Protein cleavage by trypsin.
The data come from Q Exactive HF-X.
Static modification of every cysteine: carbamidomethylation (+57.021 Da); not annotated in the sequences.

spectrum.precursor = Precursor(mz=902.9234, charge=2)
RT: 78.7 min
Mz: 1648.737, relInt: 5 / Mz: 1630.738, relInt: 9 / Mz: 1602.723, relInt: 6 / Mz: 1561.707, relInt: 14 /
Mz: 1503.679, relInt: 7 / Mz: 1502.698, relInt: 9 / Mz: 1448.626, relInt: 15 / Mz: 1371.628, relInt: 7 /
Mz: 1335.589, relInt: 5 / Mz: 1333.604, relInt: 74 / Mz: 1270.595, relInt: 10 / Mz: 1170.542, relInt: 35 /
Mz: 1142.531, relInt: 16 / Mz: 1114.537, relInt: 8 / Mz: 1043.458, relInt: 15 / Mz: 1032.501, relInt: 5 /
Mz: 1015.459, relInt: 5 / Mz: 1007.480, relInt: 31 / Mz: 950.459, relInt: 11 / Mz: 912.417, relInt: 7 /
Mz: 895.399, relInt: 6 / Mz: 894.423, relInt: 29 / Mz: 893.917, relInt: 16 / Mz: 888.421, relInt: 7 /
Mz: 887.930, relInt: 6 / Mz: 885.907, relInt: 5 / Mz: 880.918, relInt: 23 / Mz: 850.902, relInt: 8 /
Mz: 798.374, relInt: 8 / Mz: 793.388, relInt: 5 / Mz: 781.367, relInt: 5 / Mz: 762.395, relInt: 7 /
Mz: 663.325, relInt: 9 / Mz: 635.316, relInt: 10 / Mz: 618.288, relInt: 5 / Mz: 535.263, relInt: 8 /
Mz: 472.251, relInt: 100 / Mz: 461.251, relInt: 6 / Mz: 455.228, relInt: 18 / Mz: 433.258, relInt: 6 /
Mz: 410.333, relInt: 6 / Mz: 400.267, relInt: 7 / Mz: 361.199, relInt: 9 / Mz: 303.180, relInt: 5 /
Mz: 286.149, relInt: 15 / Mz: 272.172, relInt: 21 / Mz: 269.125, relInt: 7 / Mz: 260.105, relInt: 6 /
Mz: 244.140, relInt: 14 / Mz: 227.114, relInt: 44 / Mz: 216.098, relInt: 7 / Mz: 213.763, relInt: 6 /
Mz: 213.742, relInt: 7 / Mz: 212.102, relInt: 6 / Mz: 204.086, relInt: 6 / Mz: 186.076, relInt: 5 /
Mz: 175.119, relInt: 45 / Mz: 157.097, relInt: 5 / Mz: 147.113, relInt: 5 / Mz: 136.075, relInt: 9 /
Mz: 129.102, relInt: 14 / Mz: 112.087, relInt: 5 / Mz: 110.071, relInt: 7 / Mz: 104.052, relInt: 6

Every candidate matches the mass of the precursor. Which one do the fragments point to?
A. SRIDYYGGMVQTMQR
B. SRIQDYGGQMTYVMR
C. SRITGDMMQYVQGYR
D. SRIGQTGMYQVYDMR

SRIDYYGGMVQTMQR, labeled A. Matched b and y ions stand at 23 for A, 6 for B, 6 for C and 6 for D.

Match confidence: 0.99
Peak labels:
175.119 → y(1)
303.180 → y(2)
535.263 → y(4)
663.325 → y(5)
762.395 → y(6)
950.459 → y(8)
1007.480 → y(9)
1170.542 → y(10)
1333.604 → y(11)
1448.626 → y(12)
1561.707 → y(13)
781.367 → y(13)^2
244.140 → b(2)
472.251 → b(4)
635.316 → b(5)
798.374 → b(6)
912.417 → b(8)
1043.458 → b(9)
1142.531 → b(10)
1270.595 → b(11)
1371.628 → b(12)
1502.698 → b(13)
1630.738 → b(14)
286.149 → y(2)-NH3
850.902 → y(14)-NH3^2
227.114 → b(2)-NH3
455.228 → b(4)-NH3
618.288 → b(5)-NH3
895.399 → b(8)-NH3
1114.537 → a(10)
893.917 → prec-H2O^2
894.423 → prec-NH3^2
260.105 → internal-MQ
104.052 → imm M
112.087 → imm R-NH3
136.075 → imm Y